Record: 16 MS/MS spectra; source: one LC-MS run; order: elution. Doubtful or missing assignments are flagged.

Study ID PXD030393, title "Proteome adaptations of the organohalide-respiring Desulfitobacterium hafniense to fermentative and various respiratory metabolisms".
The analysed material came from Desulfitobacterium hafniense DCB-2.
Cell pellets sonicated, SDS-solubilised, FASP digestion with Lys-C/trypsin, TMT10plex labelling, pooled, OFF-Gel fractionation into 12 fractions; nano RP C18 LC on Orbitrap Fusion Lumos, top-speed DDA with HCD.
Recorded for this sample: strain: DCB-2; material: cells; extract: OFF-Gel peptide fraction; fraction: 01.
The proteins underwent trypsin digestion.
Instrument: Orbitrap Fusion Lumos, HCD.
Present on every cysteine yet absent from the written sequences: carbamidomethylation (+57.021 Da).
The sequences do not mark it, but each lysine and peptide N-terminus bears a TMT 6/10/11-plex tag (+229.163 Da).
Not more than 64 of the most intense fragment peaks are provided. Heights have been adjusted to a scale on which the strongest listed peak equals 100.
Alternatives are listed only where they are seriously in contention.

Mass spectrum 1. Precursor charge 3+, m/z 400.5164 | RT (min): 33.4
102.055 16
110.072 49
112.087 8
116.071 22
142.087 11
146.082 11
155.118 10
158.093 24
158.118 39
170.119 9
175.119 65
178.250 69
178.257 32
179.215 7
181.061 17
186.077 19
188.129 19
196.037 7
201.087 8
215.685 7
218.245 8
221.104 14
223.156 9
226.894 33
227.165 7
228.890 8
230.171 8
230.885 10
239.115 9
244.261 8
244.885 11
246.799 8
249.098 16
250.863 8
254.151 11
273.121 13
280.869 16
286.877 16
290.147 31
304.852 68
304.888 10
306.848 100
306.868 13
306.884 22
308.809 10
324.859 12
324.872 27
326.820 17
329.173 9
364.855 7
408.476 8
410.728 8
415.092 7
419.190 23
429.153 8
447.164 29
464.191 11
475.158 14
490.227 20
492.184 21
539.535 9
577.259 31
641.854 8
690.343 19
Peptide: unidentified

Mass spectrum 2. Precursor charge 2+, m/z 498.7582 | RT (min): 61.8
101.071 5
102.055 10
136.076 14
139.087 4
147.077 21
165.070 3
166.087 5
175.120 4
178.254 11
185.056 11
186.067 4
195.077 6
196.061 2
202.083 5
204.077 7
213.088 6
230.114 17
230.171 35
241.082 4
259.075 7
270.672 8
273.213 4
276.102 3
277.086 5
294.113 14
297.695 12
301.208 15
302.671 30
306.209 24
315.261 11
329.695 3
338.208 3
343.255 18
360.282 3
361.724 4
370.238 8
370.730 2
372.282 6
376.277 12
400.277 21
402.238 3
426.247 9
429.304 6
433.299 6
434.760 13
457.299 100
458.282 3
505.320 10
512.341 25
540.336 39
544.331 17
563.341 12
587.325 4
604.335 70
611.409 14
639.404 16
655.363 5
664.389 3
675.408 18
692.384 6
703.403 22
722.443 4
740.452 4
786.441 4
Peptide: no confident match

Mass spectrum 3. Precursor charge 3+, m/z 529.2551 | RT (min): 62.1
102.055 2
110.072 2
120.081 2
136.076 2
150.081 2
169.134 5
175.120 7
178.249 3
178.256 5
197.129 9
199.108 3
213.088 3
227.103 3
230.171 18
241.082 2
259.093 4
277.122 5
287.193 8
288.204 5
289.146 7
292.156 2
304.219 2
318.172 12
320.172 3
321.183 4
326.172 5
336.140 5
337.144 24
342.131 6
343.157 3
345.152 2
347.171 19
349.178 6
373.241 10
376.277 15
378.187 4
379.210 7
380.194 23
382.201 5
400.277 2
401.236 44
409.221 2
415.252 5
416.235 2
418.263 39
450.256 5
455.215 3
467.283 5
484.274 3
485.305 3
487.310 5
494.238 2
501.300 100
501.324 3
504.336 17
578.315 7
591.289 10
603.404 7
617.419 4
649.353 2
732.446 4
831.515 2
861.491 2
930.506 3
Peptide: not identified

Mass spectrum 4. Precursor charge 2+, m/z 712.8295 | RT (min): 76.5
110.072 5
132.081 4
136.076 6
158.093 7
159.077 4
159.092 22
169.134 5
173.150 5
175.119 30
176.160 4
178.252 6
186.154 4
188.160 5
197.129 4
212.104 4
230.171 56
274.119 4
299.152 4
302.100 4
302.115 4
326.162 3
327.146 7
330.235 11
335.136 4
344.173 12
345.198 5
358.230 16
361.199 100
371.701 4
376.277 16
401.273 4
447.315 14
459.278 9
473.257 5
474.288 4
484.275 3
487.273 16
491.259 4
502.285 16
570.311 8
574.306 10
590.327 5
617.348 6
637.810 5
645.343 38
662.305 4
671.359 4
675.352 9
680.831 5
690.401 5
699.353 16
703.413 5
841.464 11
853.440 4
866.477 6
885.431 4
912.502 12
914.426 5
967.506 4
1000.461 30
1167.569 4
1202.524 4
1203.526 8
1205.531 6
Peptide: QEM(ox)EWDWR - 0.70
Marked peaks: 175.119 y1 +R, 361.199 y2 +W, 662.305 y4 +WD, 358.230 b1 +Q, 487.273 b2 +E, 158.093 y1-17, 344.173 y2-17, 570.311 b3-64, 699.353 b4-64, 885.431 b5-64, 1000.461 b6-64, 330.235 a1, 459.278 a2, 680.831 precursor-64(2+), 159.092 imm. W, 230.171 whole tag

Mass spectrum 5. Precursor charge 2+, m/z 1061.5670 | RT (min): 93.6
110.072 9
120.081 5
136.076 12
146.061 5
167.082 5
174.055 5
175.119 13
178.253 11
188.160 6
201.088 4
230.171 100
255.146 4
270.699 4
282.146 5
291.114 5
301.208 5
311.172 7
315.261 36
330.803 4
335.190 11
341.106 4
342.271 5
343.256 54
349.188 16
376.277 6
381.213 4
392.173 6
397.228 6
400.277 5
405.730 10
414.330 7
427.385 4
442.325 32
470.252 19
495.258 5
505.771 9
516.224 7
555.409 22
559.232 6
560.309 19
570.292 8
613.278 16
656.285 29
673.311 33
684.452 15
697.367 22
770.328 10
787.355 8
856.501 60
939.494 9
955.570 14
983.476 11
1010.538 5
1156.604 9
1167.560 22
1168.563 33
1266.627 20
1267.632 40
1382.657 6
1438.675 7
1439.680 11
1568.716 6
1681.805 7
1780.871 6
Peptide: IVLEGDVPSPVNPPSGCR - 0.99
Modifications: only the fixed ones; Monoisotopic mass: 2121.1091 Da; Protein: Oligopeptide/dipeptide ABC transporter, ATPase subunit (Dhaf_3017, B8FZX9); Protein's organism: Desulfitobacterium hafniense
Marked peaks: 175.119 y1 +R, 392.173 y3 +GC, 673.311 y6 +PPS, 787.355 y7 +N, 983.476 y9 +PV, 1167.560 y11 +PS, 1266.627 y12 +V, 1438.675 y14 +GD, 343.256 b1 +I, 442.325 b2 +V, 555.409 b3 +L, 684.452 b4 +E, 856.501 b6 +GD, 955.570 b7 +V, 559.232 y5-17, 656.285 y6-17, 770.328 y7-17, 315.261 a1, 414.330 a2, 282.146 internal PSP, 311.172 internal PVN, 381.213 internal VPSP, 495.258 internal PSPVN, 230.171 whole tag, 1439.680 y14 13C

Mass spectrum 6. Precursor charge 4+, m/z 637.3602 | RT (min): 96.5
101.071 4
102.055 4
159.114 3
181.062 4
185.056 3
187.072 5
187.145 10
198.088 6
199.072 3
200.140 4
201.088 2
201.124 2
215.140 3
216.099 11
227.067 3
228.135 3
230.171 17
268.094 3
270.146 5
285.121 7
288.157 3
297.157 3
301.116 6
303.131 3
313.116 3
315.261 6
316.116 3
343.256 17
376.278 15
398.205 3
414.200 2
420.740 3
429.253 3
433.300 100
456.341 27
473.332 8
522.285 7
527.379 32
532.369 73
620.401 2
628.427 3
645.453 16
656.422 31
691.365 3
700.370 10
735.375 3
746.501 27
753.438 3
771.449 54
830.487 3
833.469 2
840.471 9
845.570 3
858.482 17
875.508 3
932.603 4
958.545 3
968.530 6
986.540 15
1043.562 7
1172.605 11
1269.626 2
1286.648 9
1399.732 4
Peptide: IIAEDSQGENLSQSVTIVGK - 0.99
Modifications: only the fixed ones; Monoisotopic mass: 2545.4005 Da; Protein: NMT1/THI5 like domain protein (Dhaf_2659, B8FW73); Protein's organism: Desulfitobacterium hafniense
Marked peaks: 376.278 y1 +K, 433.300 y2 +G, 532.369 y3 +V, 645.453 y4 +I, 746.501 y5 +T, 845.570 y6 +V, 932.603 y7 +S, 343.256 b1 +I, 456.341 b2 +I, 527.379 b3 +A, 656.422 b4 +E, 771.449 b5 +D, 858.482 b6 +S, 986.540 b7 +Q, 1043.562 b8 +G, 1172.605 b9 +E, 1286.648 b10 +N, 1399.732 b11 +L, 628.427 y4-17, 753.438 b5-18, 840.471 b6-18, 968.530 b7-18, 1269.626 b10-17, 315.261 a1, 830.487 a6, 958.545 a7, 187.072 internal GE, 187.145 internal TI-28, 198.088 internal SQ-18, 200.140 internal NL-28, 201.088 internal AE, 201.124 internal LS, 215.140 internal TI, 216.099 internal SQ, 228.135 internal NL, 270.146 internal SVT-18, 285.121 internal SQS-18, 288.157 internal SVT, 301.116 internal GEN, 303.131 internal SQS, 316.116 internal AED, 414.200 internal GENL, 101.071 imm. Q, 102.055 imm. E, 230.171 whole tag

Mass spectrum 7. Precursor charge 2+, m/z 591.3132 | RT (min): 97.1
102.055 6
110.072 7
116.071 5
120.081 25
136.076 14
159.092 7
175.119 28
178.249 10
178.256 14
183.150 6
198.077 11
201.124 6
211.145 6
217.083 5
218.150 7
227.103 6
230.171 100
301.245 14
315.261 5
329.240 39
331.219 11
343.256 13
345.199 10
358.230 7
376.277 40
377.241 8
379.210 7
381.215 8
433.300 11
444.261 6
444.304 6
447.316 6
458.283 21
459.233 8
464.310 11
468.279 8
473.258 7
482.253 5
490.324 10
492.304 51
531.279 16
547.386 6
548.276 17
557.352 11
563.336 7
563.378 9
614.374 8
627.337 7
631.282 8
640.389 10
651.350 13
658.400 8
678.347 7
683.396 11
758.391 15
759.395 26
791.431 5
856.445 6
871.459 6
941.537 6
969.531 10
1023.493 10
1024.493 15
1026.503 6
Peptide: WDFLSER - 0.50
Marked peaks: 175.119 y1 +R, 651.350 y5, 531.279 b2 +WD, 678.347 b3 +F, 791.431 b4 +L, 102.055 imm. E, 120.081 imm. F, 159.092 imm. W, 230.171 whole tag

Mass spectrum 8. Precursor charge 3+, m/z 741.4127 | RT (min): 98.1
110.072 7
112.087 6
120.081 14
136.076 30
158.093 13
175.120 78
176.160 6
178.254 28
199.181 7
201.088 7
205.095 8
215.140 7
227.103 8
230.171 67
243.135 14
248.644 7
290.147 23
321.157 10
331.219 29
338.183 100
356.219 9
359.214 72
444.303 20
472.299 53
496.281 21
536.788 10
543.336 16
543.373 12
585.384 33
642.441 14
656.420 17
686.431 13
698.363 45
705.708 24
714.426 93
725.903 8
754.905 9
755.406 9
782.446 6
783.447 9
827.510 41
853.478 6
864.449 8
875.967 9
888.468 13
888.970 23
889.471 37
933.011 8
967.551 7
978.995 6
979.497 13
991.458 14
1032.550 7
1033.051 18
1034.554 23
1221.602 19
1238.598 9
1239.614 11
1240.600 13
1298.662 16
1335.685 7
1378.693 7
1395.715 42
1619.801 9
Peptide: not identified

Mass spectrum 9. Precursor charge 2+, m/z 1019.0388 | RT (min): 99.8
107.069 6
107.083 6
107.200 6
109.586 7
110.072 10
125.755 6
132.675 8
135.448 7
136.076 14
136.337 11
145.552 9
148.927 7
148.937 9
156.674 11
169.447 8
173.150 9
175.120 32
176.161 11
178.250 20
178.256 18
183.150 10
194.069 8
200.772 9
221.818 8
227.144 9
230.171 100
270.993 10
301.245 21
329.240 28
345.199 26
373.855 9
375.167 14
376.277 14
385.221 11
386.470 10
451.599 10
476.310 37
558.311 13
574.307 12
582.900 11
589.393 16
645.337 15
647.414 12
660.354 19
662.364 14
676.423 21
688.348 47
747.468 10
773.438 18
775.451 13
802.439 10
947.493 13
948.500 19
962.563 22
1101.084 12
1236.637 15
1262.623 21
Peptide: DQTNIFQGELPYNLR - 0.98
Modifications: only the fixed ones; Monoisotopic mass: 2036.0530 Da; Protein: FHA domain containing protein (Dhaf_3849, B8FS77); Protein's organism: Desulfitobacterium hafniense
Marked peaks: 175.120 y1 +R, 662.364 y5, 775.451 y6 +L, 1236.637 y10, 345.199 b1 +D, 574.307 b3 +QT, 688.348 b4 +N, 948.500 b6 +IF, 1262.623 b9 +QGE, 385.221 y3-17, 645.337 y5-17, 660.354 a4, 375.167 internal PYN, 136.076 imm. Y, 230.171 whole tag

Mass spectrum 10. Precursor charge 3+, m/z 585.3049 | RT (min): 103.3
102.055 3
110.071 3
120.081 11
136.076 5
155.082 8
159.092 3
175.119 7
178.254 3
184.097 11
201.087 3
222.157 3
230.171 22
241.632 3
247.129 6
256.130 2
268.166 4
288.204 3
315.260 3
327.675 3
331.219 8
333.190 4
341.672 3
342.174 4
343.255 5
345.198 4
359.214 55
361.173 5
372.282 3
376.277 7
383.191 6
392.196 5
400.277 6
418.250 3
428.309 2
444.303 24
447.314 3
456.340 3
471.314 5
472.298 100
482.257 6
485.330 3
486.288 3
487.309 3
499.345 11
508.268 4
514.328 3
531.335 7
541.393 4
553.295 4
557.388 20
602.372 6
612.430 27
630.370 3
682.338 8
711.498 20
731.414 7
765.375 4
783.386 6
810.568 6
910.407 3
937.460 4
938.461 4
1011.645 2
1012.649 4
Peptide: STIAELGTEDFWR - 0.65
Marked peaks: 175.119 y1 +R, 508.268 y3 +FW, 910.407 y7, 418.250 b2 +ST, 531.335 b3 +I, 602.372 b4 +A, 731.414 b5 +E, 102.055 imm. E, 120.081 imm. F, 159.092 imm. W, 230.171 whole tag

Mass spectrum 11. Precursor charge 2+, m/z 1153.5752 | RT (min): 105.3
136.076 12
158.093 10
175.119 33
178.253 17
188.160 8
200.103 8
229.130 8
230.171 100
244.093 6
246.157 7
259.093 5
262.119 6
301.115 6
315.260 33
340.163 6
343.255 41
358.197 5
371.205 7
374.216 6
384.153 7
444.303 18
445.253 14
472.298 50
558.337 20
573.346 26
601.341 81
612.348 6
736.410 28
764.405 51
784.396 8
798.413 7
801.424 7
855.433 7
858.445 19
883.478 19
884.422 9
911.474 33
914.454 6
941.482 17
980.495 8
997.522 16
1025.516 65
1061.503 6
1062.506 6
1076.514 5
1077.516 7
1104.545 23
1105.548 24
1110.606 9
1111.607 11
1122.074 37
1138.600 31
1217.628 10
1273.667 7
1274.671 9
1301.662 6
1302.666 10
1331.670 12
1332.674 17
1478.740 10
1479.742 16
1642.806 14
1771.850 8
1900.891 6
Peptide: LEEYFNIYM(ox)GNEIAQAR - 0.99
Modifications: oxidation on M9; Monoisotopic mass: 2305.1252 Da; Protein: NADH-quinone oxidoreductase subunit D (nuoD, Q24UB8); Protein's organism: Desulfitobacterium hafniense
Marked peaks: 175.119 y1 +R, 246.157 y2 +A, 374.216 y3 +Q, 445.253 y4 +A, 558.337 y5 +I, 801.424 y7 +NE, 858.445 y8 +G, 343.255 b1 +L, 472.298 b2 +E, 601.341 b3 +E, 764.405 b4 +Y, 911.474 b5 +F, 1025.516 b6 +N, 1138.600 b7 +I, 1301.662 b8 +Y, 158.093 y1-17, 229.130 y2-17, 784.396 y7-17, 941.482 y9-64, 1104.545 y10-64, 1217.628 y11-64, 1331.670 y12-64, 1478.740 y13-64, 315.260 a1, 444.303 a2, 573.346 a3, 736.410 a4, 883.478 a5, 997.522 a6, 1110.606 a7, 1273.667 a8, 200.103 internal AQ, 244.093 internal NE, 259.093 internal EE, 262.119 internal FN, 301.115 internal GNE, 136.076 imm. Y, 230.171 whole tag, 1105.548 y10-64 13C, 1111.607 a7 13C, 1274.671 a8 13C, 1332.674 y12-64 13C, 1479.742 y13-64 13C

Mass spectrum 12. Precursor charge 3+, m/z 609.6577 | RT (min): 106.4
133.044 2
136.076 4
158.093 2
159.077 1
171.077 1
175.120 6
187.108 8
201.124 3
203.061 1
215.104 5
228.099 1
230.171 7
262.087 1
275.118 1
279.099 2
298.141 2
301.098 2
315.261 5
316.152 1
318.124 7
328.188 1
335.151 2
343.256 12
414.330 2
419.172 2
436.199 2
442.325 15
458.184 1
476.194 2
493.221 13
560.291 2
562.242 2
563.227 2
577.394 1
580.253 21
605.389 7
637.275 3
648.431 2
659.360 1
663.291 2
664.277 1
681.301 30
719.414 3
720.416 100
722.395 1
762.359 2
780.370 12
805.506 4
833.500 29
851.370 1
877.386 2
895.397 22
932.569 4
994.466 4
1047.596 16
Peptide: IVYDIVDVTSGTCR - 0.99
Modifications: only the fixed ones; Monoisotopic mass: 1825.9447 Da; Protein: Septum site-determining protein MinD (Dhaf_4346, B8FUT1); Protein's organism: Desulfitobacterium hafniense
Marked peaks: 175.120 y1 +R, 335.151 y2 +C, 436.199 y3 +T, 493.221 y4 +G, 580.253 y5 +S, 681.301 y6 +T, 780.370 y7 +V, 895.397 y8 +D, 994.466 y9 +V, 343.256 b1 +I, 442.325 b2 +V, 605.389 b3 +Y, 720.416 b4 +D, 833.500 b5 +I, 932.569 b6 +V, 1047.596 b7 +D, 158.093 y1-17, 318.124 y2-17, 419.172 y3-17, 476.194 y4-17, 562.242 y5-18, 563.227 y5-17, 663.291 y6-18, 664.277 y6-17, 762.359 y7-18, 877.386 y8-18, 315.261 a1, 414.330 a2, 577.394 a3, 805.506 a5, 159.077 internal GT, 187.108 internal VD-28, 201.124 internal VT, 215.104 internal VD, 262.087 internal TC, 279.099 internal YD, 298.141 internal DVT-18, 316.152 internal DVT, 328.188 internal DIV, 133.044 imm. C(cam), 136.076 imm. Y, 230.171 whole tag

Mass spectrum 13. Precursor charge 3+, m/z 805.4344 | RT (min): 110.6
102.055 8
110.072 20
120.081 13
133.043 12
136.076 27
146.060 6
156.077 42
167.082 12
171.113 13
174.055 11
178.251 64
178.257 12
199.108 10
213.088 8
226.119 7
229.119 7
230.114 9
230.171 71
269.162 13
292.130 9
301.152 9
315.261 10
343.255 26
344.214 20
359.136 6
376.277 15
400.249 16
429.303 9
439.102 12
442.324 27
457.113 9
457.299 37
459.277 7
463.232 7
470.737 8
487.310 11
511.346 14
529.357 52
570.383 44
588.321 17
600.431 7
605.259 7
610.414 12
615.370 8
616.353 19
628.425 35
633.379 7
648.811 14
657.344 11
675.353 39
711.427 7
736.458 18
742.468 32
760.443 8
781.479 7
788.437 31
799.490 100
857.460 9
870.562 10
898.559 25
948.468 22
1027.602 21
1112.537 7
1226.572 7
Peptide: no peptide assigned

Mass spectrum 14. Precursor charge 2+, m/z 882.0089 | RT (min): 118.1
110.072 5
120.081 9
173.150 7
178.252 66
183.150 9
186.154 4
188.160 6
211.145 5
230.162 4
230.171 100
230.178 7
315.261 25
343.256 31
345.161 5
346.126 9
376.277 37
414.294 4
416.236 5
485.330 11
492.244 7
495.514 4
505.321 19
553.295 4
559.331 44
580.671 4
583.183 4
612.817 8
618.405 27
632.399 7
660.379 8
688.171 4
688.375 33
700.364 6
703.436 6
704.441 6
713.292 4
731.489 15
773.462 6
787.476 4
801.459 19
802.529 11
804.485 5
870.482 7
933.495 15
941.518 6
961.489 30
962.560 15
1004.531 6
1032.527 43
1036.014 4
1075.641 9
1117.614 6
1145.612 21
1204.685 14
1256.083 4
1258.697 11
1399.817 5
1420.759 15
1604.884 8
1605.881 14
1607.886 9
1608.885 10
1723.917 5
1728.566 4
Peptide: ITDELCAILEK - 0.99
Modifications: only the fixed ones; Monoisotopic mass: 1761.9952 Da; Protein: Lysine 2,3-aminomutase YodO family protein (Dhaf_1337, B8G275); Protein's organism: Desulfitobacterium hafniense
Marked peaks: 376.277 y1 +K, 505.321 y2 +E, 618.405 y3 +L, 731.489 y4 +I, 802.529 y5 +A, 962.560 y6 +C, 1075.641 y7 +L, 1204.685 y8 +E, 1420.759 y10 +TD, 343.256 b1 +I, 559.331 b3 +TD, 688.375 b4 +E, 801.459 b5 +L, 961.489 b6 +C, 1032.527 b7 +A, 1145.612 b8 +I, 1258.697 b9 +L, 315.261 a1, 660.379 a4, 773.462 a5, 933.495 a6, 1004.531 a7, 1117.614 a8, 345.161 internal LCA, 346.126 internal TDE, 230.171 whole tag

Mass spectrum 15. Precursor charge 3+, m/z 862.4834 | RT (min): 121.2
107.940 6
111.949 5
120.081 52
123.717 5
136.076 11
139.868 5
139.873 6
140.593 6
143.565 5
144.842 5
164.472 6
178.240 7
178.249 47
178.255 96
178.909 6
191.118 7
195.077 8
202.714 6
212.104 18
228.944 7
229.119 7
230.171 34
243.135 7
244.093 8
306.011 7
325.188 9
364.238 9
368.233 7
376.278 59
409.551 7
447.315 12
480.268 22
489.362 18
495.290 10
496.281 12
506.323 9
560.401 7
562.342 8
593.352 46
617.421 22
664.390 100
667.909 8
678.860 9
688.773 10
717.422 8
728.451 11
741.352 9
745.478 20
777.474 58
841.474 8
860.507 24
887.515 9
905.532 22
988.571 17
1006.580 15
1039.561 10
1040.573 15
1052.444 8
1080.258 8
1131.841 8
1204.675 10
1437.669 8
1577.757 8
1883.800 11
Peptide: SYLALQTFLDGSSLDQQLK - 0.99
Modifications: only the fixed ones; Monoisotopic mass: 2584.4154 Da; Protein: DUF4446 domain-containing protein (Dhaf_4951, B8G0K7); Protein's organism: Desulfitobacterium hafniense
Marked peaks: 376.278 y1 +K, 489.362 y2 +L, 617.421 y3 +Q, 745.478 y4 +Q, 860.507 y5 +D, 1204.675 y9, 480.268 b2 +SY, 593.352 b3 +L, 664.390 b4 +A, 777.474 b5 +L, 905.532 b6 +Q, 1006.580 b7 +T, 728.451 y4-17, 887.515 b6-18, 988.571 b7-18, 229.119 internal LD, 244.093 internal DQ, 120.081 imm. F, 136.076 imm. Y, 230.171 whole tag

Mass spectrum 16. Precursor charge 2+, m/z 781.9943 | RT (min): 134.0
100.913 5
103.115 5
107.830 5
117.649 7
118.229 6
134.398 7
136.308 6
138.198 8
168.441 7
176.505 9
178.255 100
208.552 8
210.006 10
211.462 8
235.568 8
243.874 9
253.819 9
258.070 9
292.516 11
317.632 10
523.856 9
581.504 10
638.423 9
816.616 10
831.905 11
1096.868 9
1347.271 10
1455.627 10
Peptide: not identified